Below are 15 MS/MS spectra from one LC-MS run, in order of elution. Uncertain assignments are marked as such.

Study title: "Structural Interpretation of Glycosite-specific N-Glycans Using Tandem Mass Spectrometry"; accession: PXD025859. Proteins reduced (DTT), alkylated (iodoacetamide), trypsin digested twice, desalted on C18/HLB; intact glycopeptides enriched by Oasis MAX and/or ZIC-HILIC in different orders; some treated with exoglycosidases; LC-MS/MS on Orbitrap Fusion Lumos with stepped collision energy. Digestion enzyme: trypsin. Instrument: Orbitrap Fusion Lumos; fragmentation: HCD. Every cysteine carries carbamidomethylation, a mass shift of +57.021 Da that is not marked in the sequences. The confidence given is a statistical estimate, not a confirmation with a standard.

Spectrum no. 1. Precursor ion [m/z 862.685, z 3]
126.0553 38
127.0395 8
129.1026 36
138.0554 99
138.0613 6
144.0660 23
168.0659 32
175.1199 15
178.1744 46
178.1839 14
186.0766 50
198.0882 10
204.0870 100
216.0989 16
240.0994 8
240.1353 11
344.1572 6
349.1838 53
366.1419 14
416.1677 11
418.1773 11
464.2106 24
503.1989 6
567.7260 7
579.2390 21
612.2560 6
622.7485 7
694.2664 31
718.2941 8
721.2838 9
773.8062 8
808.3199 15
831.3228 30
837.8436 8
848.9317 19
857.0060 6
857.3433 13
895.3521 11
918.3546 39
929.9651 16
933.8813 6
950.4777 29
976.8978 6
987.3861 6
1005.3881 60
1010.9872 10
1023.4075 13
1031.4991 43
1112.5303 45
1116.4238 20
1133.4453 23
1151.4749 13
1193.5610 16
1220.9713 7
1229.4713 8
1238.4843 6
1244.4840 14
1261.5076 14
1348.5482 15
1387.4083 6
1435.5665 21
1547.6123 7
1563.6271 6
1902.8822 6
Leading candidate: KECSESSSQQSSQQSSHDDDSSR (99%)
Monoisotopic mass: 2585.0168 Da
Precursor neutral mass: 2585.033 Da
Fragment annotation: 175.1199 (y1+), 198.0882 (internal-SQ-H2O), 216.0989 (internal-SQ), 240.1353 (b2-H2O+), 344.1572 (internal-SQQ), 349.1838 (y3+), 416.1677 (y7++), 418.1773 (b3+), 464.2106 (y4+), 503.1989 (y9++), 567.7260 (b10-NH3++), 579.2390 (y5+), 622.7485 (y11-NH3++), 694.2664 (y6+), 718.2941 (y13++), 721.2838 (b6+), 773.8062 (y14-NH3++), 808.3199 (b7+), 831.3228 (y7+), 837.8436 (y15-NH3++), 857.0060 (parent-NH3+++), 857.3433 (parent-NH3+++ isotope), 895.3521 (b8+), 918.3546 (y8+), 976.8978 (y18++), 987.3861 (y9-H2O+), 1005.3881 (y9+), 1023.4075 (b9+), 1116.4238 (y10-NH3+), 1133.4453 (y10+), 1151.4749 (b10+), 1220.9713 (y22-NH3++), 1229.4713 (y22++), 1238.4843 (b11+), 1244.4840 (y11-NH3+), 1261.5076 (y11+), 1348.5482 (y12+), 1435.5665 (y13+), 1563.6271 (y14+)

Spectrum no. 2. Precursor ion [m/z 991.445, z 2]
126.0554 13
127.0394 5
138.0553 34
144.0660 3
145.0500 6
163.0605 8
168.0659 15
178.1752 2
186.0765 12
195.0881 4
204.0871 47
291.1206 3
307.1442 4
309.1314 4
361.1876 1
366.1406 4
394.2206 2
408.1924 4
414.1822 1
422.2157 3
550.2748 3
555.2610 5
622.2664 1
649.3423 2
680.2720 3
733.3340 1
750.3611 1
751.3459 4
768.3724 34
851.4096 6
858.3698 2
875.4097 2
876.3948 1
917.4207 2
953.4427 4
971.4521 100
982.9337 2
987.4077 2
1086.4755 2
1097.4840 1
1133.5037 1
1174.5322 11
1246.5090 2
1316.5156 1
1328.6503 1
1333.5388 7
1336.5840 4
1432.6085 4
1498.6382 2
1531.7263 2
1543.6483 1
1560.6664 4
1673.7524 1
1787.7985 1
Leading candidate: HGNIQVSCVECSNQHGR (90%)
Monoisotopic mass: 1980.8643 Da
Precursor neutral mass: 1980.875 Da
Fragment annotation: 195.0881 (b2+), 291.1206 (b3-H2O+), 309.1314 (b3+), 394.2206 (a4+), 422.2157 (b4+), 550.2748 (b5+), 649.3423 (b6+), 858.3698 (y7+), 982.9337 (parent-NH3++), 987.4077 (y8+), 1086.4755 (y9+), 1246.5090 (y10+), 1316.5156 (y11-NH3+), 1333.5388 (y11+), 1432.6085 (y12+), 1543.6483 (y13-NH3+), 1560.6664 (y13+), 1673.7524 (y14+), 1787.7985 (y15+)

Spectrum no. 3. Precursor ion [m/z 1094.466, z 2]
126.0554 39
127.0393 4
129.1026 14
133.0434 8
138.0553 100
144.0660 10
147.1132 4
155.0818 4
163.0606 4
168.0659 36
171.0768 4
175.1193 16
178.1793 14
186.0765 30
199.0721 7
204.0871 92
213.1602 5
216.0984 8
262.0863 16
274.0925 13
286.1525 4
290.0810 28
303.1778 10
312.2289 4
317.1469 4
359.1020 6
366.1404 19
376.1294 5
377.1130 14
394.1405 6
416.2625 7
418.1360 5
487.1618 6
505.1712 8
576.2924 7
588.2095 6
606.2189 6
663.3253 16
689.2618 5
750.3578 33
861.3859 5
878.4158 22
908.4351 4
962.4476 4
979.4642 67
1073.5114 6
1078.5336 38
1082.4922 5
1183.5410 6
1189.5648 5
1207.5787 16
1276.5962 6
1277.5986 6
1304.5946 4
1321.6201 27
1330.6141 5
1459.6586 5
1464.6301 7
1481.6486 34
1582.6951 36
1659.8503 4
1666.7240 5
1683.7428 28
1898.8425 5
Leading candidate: CESQTTCNEVTQSSCIQR (99%)
Monoisotopic mass: 2186.8991 Da
Organism: Mus musculus
Precursor neutral mass: 2186.917 Da
Fragment annotation: 133.0434 (a1+), 175.1193 (y1+), 216.0984 (internal-SQ), 262.0863 (a2+), 286.1525 (y2-NH3+), 290.0810 (b2+), 303.1778 (y2+), 317.1469 (internal-SQT), 359.1020 (b3-H2O+), 376.1294 (internal-TCN), 377.1130 (b3+), 416.2625 (y3+), 487.1618 (b4-H2O+), 505.1712 (b4+), 576.2924 (y4+), 588.2095 (b5-H2O+), 606.2189 (b5+), 663.3253 (y5+), 689.2618 (b6-H2O+), 750.3578 (y6+), 861.3859 (y7-NH3+), 878.4158 (y7+), 979.4642 (y8+), 1078.5336 (y9+), 1189.5648 (y10-H2O+), 1207.5787 (y10+), 1304.5946 (y11-NH3+), 1321.6201 (y11+), 1464.6301 (y12-NH3+), 1481.6486 (y12+), 1582.6951 (y13+), 1666.7240 (y14-NH3+), 1683.7428 (y14+), 1898.8425 (y16+)

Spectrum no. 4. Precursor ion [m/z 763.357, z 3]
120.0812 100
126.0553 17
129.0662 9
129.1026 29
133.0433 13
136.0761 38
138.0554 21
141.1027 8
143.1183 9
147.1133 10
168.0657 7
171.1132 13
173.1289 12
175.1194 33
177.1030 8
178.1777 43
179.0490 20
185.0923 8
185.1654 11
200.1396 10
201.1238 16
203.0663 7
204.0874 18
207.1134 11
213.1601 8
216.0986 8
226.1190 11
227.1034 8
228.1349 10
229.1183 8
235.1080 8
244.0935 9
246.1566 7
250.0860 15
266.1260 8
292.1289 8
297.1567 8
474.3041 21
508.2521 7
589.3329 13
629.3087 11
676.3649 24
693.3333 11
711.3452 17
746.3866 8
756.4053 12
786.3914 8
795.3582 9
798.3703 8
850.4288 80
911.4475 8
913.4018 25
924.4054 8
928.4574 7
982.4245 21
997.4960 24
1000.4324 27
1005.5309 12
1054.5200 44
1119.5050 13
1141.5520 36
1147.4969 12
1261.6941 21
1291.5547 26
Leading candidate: EERPAQSDSFSGFSSSDSVLR (99%)
Monoisotopic mass: 2287.0353 Da
Organism: Mus musculus
Precursor neutral mass: 2287.049 Da
Fragment annotation: 120.0812 (imm. F), 175.1194 (y1+), 185.1654 (internal-VL-CO), 203.0663 (internal-SD), 207.1134 (internal-SF-CO), 213.1601 (internal-VL), 216.0986 (internal-QS), 235.1080 (internal-SF), 292.1289 (internal-FSG), 297.1567 (internal-PAQ), 474.3041 (y4+), 589.3329 (y5+), 676.3649 (y6+), 693.3333 (b6-H2O+), 711.3452 (b6+), 798.3703 (b7+), 850.4288 (y8+), 913.4018 (b8+), 982.4245 (b9-H2O+), 997.4960 (y9+), 1000.4324 (b9+), 1054.5200 (y10+), 1119.5050 (a10+), 1141.5520 (y11+), 1147.4969 (b10+), 1291.5547 (b12+)

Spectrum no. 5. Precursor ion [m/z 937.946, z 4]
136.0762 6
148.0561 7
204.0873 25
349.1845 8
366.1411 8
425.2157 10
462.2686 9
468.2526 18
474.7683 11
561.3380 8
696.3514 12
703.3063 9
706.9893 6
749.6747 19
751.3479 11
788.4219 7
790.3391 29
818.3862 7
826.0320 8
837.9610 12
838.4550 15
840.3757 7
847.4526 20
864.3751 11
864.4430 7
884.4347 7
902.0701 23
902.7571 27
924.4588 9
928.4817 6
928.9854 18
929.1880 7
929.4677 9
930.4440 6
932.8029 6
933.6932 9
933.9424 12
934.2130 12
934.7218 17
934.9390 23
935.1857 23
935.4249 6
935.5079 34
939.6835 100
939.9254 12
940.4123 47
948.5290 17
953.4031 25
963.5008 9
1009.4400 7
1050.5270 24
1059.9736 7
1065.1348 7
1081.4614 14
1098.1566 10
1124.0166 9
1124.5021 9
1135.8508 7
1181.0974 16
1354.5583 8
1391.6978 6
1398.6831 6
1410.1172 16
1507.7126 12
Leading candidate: KHQVVQDLPPANTFVGTGDTTSTGSEQYSDYSYR (90%)
Monoisotopic mass: 3747.7289 Da
Precursor neutral mass: 3747.755 Da
Fragment annotation: 136.0762 (imm. Y), 425.2157 (y3+), 474.7683 (b8++), 703.3063 (y5+), 788.4219 (b14++), 790.3391 (y6+), 837.9610 (b15++), 838.4550 (b15++ isotope), 933.6932 (parent-NH3++++), 933.9424 (parent-NH3++++ isotope), 948.5290 (b8+), 953.4031 (y7+), 1081.4614 (y8+), 1354.5583 (y11+), 1398.6831 (b27++)

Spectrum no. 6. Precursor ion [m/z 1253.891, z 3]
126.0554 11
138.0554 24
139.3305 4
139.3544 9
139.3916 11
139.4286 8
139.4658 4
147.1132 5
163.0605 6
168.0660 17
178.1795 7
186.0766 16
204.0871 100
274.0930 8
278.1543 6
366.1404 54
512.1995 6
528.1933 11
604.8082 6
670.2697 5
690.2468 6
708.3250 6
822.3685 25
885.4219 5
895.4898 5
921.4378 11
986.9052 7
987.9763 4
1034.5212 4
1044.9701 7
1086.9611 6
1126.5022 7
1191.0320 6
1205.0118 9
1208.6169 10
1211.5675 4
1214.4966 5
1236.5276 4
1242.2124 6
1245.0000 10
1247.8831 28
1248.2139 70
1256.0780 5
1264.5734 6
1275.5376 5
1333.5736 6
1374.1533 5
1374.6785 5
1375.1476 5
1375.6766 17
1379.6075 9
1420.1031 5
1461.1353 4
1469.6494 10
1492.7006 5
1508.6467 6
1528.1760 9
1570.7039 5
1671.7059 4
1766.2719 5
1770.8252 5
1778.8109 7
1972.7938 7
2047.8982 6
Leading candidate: QTSDSSVGVNHVSSTTSLGEDYEDDDLVNSDEVMK (90%)
Monoisotopic mass: 3758.6225 Da
Organism: Mus musculus
Precursor neutral mass: 3758.651 Da
Fragment annotation: 147.1132 (y1+), 278.1543 (y2+), 708.3250 (y6+), 822.3685 (y7+), 885.4219 (b18-H2O++), 921.4378 (y8+), 986.9052 (y17++), 1034.5212 (y9+), 1044.9701 (b21++), 1086.9611 (y19++), 1126.5022 (b22++), 1191.0320 (b23++), 1211.5675 (b12+), 1247.8831 (parent-H2O+++), 1248.2139 (parent-NH3+++), 1264.5734 (y11+), 1379.6075 (y12+), 1420.1031 (b27++), 1461.1353 (b28-NH3++), 1469.6494 (b28++), 1508.6467 (y13+), 1528.1760 (y28++), 1570.7039 (b16-NH3+), 1671.7059 (y14+), 1770.8252 (b18-NH3+), 1972.7938 (y17+)

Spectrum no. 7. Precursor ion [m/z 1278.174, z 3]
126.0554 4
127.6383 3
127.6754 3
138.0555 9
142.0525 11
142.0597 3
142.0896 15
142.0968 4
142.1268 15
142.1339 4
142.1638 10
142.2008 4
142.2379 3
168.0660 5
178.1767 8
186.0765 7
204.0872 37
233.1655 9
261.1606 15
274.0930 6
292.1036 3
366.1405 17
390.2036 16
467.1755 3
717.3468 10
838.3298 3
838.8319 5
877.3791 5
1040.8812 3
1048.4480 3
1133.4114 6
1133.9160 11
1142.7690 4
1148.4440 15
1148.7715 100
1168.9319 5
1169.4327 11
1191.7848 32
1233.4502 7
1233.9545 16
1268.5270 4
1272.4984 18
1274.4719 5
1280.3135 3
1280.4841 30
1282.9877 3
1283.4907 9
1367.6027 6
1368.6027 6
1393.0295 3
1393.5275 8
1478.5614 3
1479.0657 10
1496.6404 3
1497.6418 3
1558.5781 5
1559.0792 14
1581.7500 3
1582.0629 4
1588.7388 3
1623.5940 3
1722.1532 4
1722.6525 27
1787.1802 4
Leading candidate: LFEPTECGNGYVEAGEECDCGFHVECYGVCCK (90%)
Monoisotopic mass: 3831.4714 Da
Organism: Mus musculus
Precursor neutral mass: 3831.500 Da
Fragment annotation: 233.1655 (a2+), 261.1606 (b2+), 390.2036 (b3+), 467.1755 (y3+), 717.3468 (b6+), 838.3298 (y13++), 838.8319 (y13++ isotope), 877.3791 (b7+), 1048.4480 (b9+), 1133.4114 (y18++), 1133.9160 (y18++ isotope), 1168.9319 (y19++), 1169.4327 (y19++ isotope), 1233.4502 (y20++), 1233.9545 (y20++ isotope), 1268.5270 (b11+), 1272.4984 (parent-NH3+++), 1274.4719 (y21-NH3++), 1282.9877 (y21++), 1283.4907 (y21++ isotope), 1367.6027 (b12+), 1368.6027 (b12+ isotope), 1393.0295 (y23++), 1393.5275 (y23++ isotope), 1478.5614 (y25++), 1479.0657 (y25++ isotope), 1496.6404 (b13+), 1497.6418 (b13+ isotope), 1558.5781 (y26++), 1559.0792 (y26++ isotope), 1722.1532 (y29++)

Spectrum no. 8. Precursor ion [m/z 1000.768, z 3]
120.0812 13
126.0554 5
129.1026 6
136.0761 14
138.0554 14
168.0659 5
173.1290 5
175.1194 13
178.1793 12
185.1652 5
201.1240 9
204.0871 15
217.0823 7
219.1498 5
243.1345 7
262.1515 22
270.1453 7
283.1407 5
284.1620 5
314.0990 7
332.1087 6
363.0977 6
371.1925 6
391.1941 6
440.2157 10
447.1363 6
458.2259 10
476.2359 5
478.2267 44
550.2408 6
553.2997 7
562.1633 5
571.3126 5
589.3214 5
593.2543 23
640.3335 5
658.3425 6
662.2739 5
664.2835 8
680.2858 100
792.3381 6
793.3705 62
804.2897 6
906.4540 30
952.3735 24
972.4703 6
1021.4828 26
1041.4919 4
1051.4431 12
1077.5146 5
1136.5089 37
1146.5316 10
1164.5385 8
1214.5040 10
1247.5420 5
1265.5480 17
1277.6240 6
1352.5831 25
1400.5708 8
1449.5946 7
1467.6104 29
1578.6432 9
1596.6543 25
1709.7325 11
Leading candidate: FVQSALSYIMCNGEGEYVCQNSQCR (90%)
Monoisotopic mass: 2999.2670 Da
Precursor neutral mass: 2999.282 Da
Fragment annotation: 120.0812 (imm. F), 136.0761 (imm. Y), 175.1194 (y1+), 219.1498 (a2+), 550.2408 (y4+), 664.2835 (y5+), 792.3381 (y6+), 952.3735 (y7+), 1051.4431 (y8+), 1214.5040 (y9+), 1400.5708 (y11+)

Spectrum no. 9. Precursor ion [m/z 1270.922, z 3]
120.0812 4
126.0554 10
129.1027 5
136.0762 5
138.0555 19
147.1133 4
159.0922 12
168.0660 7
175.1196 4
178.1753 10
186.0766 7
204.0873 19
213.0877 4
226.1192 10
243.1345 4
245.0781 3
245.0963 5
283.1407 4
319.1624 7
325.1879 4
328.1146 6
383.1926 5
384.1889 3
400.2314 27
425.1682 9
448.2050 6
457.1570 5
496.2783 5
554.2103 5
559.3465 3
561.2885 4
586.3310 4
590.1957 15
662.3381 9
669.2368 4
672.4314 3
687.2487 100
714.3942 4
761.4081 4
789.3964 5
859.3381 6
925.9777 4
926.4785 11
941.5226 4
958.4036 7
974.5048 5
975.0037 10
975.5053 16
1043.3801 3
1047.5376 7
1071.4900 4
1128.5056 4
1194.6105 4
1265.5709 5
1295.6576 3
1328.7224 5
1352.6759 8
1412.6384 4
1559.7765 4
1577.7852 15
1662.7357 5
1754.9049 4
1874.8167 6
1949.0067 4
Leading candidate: QAIDDDCNQTGQMTAGLLDWPQGTFASQVTLEGDK (90%)
Monoisotopic mass: 3809.7149 Da
Precursor neutral mass: 3809.744 Da
Fragment annotation: 120.0812 (imm. F), 129.1027 (y1-H2O+), 147.1133 (y1+), 159.0922 (imm. W), 319.1624 (y3+), 448.2050 (y4+), 561.2885 (y5+), 662.3381 (y6+), 761.4081 (y7+), 789.3964 (y15++), 1043.3801 (b9-NH3+), 1047.5376 (y10+), 1194.6105 (y11+), 1295.6576 (y12+), 1352.6759 (y13+), 1559.7765 (y15-H2O+), 1577.7852 (y15+)
Probable co-eluting peptide: EALSIIGDINTTTVSTPM(ox)PPPVDDSWLQVQSVPAGR (3+), giving 175.1196 (y1+), 400.2314 (y4+), 586.3310 (y6+), 714.3942 (y7+), 941.5226 (y9+)

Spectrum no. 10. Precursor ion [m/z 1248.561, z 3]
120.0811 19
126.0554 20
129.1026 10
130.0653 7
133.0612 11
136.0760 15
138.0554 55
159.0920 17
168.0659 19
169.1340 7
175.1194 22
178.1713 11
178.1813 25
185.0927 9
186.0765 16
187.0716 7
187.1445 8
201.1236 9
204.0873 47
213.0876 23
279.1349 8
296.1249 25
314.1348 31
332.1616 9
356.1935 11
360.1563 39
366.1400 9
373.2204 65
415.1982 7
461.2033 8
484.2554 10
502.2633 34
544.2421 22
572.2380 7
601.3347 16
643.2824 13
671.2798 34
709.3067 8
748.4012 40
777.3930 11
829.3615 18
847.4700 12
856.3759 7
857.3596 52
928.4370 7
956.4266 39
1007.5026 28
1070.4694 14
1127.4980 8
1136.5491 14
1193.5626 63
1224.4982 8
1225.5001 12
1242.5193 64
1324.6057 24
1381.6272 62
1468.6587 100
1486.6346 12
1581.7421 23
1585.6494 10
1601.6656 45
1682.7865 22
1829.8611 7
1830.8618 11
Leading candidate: VGDDFHWVNGDPFDPDTFTISGMGECVFVEPTR (99%)
Monoisotopic mass: 3742.6344 Da
Organism: Mus musculus
Precursor neutral mass: 3742.661 Da
Fragment annotation: 120.0811 (imm. F), 129.1026 (a2+), 159.0920 (imm. W), 175.1194 (y1+), 185.0927 (internal-DP-CO), 187.0716 (internal-GE), 201.1236 (internal-IS), 213.0876 (internal-DP), 296.1249 (internal-PDT-H2O), 314.1348 (internal-PDT), 356.1935 (y3-NH3+), 360.1563 (internal-DPF), 373.2204 (y3+), 461.2033 (internal-PDTF), 484.2554 (y4-H2O+), 502.2633 (y4+), 572.2380 (internal-PFDPD), 601.3347 (y5+), 643.2824 (a6+), 671.2798 (b6+), 748.4012 (y6+), 829.3615 (a7+), 847.4700 (y7+), 857.3596 (b7+), 928.4370 (a8+), 956.4266 (b8+), 1007.5026 (y8+), 1070.4694 (b9+), 1127.4980 (b10+), 1136.5491 (y9+), 1193.5626 (y10+), 1225.5001 (b11-NH3+), 1242.5193 (b11+), 1324.6057 (y11+), 1381.6272 (y12+), 1468.6587 (y13+), 1486.6346 (b13+), 1581.7421 (y14+), 1601.6656 (b14+), 1682.7865 (y15+), 1829.8611 (y16+), 1830.8618 (y16+ isotope)

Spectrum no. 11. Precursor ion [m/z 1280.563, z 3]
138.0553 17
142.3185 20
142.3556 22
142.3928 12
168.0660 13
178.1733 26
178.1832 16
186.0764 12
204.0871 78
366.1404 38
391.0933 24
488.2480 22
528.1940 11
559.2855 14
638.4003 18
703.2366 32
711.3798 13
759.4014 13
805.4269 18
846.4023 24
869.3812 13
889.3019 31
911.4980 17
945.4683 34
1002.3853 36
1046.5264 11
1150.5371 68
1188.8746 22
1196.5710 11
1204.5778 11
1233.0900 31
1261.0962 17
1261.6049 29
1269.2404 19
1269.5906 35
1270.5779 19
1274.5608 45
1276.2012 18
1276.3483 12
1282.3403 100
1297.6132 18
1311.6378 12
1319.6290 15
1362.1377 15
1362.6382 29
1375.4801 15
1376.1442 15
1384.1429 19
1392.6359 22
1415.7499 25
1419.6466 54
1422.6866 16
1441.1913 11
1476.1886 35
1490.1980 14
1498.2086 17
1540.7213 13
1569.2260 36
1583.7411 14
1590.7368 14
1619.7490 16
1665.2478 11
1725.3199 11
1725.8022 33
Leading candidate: DCDPNTGEIDEEGYEDEYVLEDLEVTVADHIQK (90%)
Monoisotopic mass: 3838.6527 Da
Organism: Mus musculus
Precursor neutral mass: 3838.667 Da
Fragment annotation: 391.0933 (b3+), 703.2366 (b6+), 711.3798 (y6+), 805.4269 (y14++), 889.3019 (b8+), 911.4980 (y8+), 1002.3853 (b9+), 1150.5371 (y30+++), 1188.8746 (y31+++), 1204.5778 (y20++), 1233.0900 (y21++), 1274.5608 (parent-H2O+++), 1297.6132 (y22++), 1362.1377 (y23++), 1362.6382 (y23++ isotope), 1419.6466 (y24++), 1476.1886 (y25++), 1540.7213 (y26++), 1569.2260 (y27++), 1619.7490 (y28++)

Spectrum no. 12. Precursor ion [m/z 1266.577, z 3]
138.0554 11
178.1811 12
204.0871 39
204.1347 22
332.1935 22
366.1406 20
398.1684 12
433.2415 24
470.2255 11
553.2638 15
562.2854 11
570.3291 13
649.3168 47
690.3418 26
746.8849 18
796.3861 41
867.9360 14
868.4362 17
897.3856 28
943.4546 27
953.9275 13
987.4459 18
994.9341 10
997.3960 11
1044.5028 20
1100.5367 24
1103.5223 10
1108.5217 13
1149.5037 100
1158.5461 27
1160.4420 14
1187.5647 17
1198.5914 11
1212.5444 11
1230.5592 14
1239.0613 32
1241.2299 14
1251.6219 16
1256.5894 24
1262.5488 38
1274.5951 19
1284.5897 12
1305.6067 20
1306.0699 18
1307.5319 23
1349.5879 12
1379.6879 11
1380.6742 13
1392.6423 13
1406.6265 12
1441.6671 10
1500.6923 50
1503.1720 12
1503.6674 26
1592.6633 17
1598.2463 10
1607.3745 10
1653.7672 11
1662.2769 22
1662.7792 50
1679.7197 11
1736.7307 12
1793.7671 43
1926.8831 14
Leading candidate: QGLEAMDEILSSPEPPDPAEVGDLFYDCVDTEMK (90%)
Monoisotopic mass: 3796.6682 Da
Organism: Mus musculus
Precursor neutral mass: 3796.709 Da
Fragment annotation: 987.4459 (b9+), 994.9341 (y17++), 997.3960 (y8+), 1100.5367 (b10+), 1149.5037 (y20++), 1187.5647 (b11+), 1256.5894 (b12-H2O+), 1262.5488 (y22++), 1274.5951 (b12+), 1306.0699 (y23++), 1307.5319 (y10+), 1349.5879 (y24++), 1500.6923 (b14+), 1592.6633 (y13+)

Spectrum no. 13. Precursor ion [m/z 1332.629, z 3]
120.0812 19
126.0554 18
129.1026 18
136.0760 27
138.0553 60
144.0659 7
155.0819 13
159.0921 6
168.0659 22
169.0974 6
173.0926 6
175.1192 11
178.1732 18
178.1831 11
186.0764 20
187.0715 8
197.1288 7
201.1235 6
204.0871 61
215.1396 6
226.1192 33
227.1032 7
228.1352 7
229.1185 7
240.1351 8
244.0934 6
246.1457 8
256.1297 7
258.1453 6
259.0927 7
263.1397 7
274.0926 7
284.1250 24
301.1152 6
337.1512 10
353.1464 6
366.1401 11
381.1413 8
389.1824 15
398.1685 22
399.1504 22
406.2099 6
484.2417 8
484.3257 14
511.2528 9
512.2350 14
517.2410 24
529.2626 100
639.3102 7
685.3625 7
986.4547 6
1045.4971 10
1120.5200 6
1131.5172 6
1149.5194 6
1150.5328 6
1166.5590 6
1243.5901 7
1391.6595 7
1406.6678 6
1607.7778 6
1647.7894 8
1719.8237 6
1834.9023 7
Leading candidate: KEPEERPTFEYLQAFLEDYFTSTEPQYQPGENL (90%)
Monoisotopic mass: 3994.8425 Da
Precursor neutral mass: 3994.865 Da
Fragment annotation: 120.0812 (imm. F), 136.0760 (imm. Y), 169.0974 (b3-H2O++), 228.1352 (y2-H2O+), 229.1185 (y2-NH3+), 240.1351 (b2-H2O+), 246.1457 (y2+), 258.1453 (b2+), 284.1250 (internal-PGE), 301.1152 (internal-GEN), 389.1824 (internal-PQY), 398.1685 (internal-PGEN), 484.2417 (b4+), 511.2528 (y5-H2O+), 512.2350 (y5-NH3+), 517.2410 (internal-PQYQ), 529.2626 (y5+), 639.3102 (y6-H2O+), 1045.4971 (y9+), 1243.5901 (b10+), 1406.6678 (b11+)

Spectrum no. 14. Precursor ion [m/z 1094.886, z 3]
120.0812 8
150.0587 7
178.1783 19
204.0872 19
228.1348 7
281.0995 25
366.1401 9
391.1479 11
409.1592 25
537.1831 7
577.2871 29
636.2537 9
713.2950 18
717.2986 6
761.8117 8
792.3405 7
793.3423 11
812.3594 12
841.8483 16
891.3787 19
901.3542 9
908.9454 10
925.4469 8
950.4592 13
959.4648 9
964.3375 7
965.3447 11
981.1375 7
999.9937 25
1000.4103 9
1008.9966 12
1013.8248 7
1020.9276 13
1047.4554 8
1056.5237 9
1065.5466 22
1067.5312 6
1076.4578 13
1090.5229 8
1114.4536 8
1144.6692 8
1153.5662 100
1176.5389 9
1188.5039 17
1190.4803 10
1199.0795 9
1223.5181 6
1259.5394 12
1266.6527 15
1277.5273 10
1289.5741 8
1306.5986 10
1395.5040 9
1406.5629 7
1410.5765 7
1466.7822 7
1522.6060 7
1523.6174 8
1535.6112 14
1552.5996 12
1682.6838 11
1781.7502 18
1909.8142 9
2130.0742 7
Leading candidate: DRNDLVSGIDEFLDQVTVLPPGEWDPSIR (60%)
Precursor neutral mass: 3281.636 Da
Fragment annotation: 120.0812 (imm. F), 228.1348 (y4-NH3++), 577.2871 (y10++), 908.9454 (b16++), 950.4592 (b17-H2O++), 959.4648 (y8+), 999.9937 (b18-H2O++), 1008.9966 (b18++), 1056.5237 (y9+), 1065.5466 (b19++), 1067.5312 (b10-H2O+), 1153.5662 (y10+), 1266.6527 (y11+), 1466.7822 (y13+), 2130.0742 (b19+)

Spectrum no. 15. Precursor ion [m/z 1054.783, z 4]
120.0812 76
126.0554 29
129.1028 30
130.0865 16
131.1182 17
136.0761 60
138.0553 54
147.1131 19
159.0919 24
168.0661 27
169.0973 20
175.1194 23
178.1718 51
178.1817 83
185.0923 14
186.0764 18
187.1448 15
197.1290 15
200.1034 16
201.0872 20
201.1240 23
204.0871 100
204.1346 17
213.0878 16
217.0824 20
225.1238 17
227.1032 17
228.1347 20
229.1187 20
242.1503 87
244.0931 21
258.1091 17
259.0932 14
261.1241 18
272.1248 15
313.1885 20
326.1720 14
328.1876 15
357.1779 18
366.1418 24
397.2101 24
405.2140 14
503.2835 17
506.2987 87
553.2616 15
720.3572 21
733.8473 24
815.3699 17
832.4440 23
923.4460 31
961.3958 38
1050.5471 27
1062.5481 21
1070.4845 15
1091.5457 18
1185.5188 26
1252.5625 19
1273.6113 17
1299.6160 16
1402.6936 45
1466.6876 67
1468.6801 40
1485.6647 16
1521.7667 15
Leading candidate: LQYSLDYDFQNNQLLVGIIQAAELPALDM(ox)GGTSDPYVK (40%); alternatively IQYSLDYDFQNNQLLVGIIQAAELPALDM(ox)GGTSDPYVK (15%)
These differ only by I and L, which have the same mass.
Precursor neutral mass: 4215.103 Da
Fragment annotation under the best match: 120.0812 (imm. F), 129.1028 (y1-H2O+), 130.0865 (y1-NH3+), 136.0761 (imm. Y), 147.1131 (y1+), 225.1238 (b2-NH3+), 242.1503 (b2+), 272.1248 (internal-AAE), 313.1885 (internal-IQA), 397.2101 (internal-PALD), 405.2140 (b3+), 506.2987 (y4+), 720.3572 (b6+), 733.8473 (y14++), 923.4460 (y9+), 1070.4845 (y10+), 1185.5188 (y11+), 1402.6936 (y14-CH4SO+), 1466.6876 (y14+)
Probable co-eluting peptide: SEEMTLAQLFLQSEAAYCCVSELGELGK (3+), giving 204.1346 (y2+), 217.0824 (b2+), 503.2835 (y5+), 832.4440 (y8+), 1091.5457 (y10+), 1485.6647 (y13+)